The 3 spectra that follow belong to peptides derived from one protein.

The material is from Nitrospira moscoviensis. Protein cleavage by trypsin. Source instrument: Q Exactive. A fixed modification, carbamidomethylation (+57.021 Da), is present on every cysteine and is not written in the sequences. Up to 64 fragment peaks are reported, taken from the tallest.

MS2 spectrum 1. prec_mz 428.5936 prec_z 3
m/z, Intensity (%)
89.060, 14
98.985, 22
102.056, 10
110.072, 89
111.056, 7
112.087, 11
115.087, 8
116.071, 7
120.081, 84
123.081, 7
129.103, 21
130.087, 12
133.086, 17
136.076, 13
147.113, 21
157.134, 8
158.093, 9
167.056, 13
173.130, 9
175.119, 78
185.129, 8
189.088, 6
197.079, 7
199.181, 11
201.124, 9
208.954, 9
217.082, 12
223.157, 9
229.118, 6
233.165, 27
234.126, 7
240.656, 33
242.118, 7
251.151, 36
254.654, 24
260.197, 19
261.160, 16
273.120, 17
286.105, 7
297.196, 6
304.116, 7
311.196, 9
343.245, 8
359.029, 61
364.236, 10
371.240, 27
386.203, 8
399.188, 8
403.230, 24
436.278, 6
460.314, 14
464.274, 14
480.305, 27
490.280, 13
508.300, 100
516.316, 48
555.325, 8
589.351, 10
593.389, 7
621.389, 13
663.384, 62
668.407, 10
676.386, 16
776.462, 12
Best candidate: RLTHLFLLDR (confidence 99%)
Annotation: 110.072 is immonium H; 112.087 is immonium R-NH3; 120.081 is immonium F; 158.093 is y1-NH3; 175.119 is y1; 201.124 is internal-LD-CO; 223.157 is internal-HL-CO; 229.118 is internal-LD; 233.165 is internal-LF-CO; 251.151 is internal-HL; 254.654 is b4²⁺; 261.160 is internal-LF; 273.120 is y2-NH3; 311.196 is b5²⁺; 343.245 is a3; 371.240 is b3; 386.203 is y3-NH3; 403.230 is y3; 480.305 is a4; 508.300 is b4; 516.316 is y4; 555.325 is b9²⁺; 593.389 is a5; 621.389 is b5; 663.384 is y5; 776.462 is y6

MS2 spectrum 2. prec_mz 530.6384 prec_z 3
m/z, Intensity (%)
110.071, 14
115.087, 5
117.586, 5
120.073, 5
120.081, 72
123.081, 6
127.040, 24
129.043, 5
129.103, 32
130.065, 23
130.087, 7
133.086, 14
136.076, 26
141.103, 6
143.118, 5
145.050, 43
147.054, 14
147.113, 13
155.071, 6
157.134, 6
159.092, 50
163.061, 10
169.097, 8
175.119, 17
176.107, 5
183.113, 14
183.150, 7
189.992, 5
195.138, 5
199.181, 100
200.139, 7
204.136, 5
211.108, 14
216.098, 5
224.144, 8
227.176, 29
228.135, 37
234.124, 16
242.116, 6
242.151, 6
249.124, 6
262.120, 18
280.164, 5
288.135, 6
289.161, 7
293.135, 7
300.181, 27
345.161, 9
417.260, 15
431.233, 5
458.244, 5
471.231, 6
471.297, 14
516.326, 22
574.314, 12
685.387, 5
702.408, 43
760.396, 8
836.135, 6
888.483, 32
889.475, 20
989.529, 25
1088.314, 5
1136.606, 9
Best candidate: LLLNFTWWVNRK (confidence 99%)
Annotation: 120.081 is immonium F; 129.103 is y1-H2O; 130.087 is y1-NH3; 147.113 is y1; 159.092 is immonium W; 199.181 is a2; 200.139 is internal-LN-CO; 227.176 is b2; 228.135 is internal-LN; 234.124 is internal-NF-CO; 249.124 is internal-FT; 262.120 is internal-NF; 288.135 is internal-TW; 417.260 is y3; 516.326 is y4; 685.387 is b6-NH3; 702.408 is b6; 888.483 is b7; 989.529 is y7; 1136.606 is y8

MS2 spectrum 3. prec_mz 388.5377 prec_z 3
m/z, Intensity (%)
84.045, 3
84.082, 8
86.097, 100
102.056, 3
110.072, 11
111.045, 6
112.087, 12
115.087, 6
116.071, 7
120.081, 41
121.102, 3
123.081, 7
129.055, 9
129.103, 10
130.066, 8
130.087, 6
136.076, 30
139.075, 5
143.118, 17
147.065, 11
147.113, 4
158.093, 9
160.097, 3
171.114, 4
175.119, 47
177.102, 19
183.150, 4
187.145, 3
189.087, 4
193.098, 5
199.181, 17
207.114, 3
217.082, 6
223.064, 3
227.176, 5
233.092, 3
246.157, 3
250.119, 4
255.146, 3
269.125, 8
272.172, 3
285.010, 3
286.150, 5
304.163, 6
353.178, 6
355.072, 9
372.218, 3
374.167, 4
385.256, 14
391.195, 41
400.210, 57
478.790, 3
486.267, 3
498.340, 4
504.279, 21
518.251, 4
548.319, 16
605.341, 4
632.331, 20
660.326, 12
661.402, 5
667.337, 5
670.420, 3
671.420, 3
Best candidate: RWGPYLSER (confidence 99%)
Annotation: 84.045 is immonium E-H2O; 86.097 is immonium L/I; 102.056 is immonium E; 112.087 is immonium R-NH3; 136.076 is immonium Y; 158.093 is y1-NH3; 175.119 is y1; 189.087 is internal-SE-CO; 217.082 is internal-SE; 286.150 is y2-H2O; 304.163 is y2; 372.218 is a3; 374.167 is y3-NH3; 391.195 is y3; 400.210 is b3; 486.267 is y4-H2O; 504.279 is y4; 632.331 is a5; 660.326 is b5; 667.337 is y5

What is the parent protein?
Mannosylglycerate hydrolase MGH1-like glycoside hydrolase domain-containing protein (NITMOv2_0996, A0A0K2G902).

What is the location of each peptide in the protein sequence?
RWGPYLSER (33-41), LLLNFTWWVNRK (523-534), RLTHLFLLDR (825-834).

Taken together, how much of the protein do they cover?
The covered part amounts to 31 of 892 residues (3%).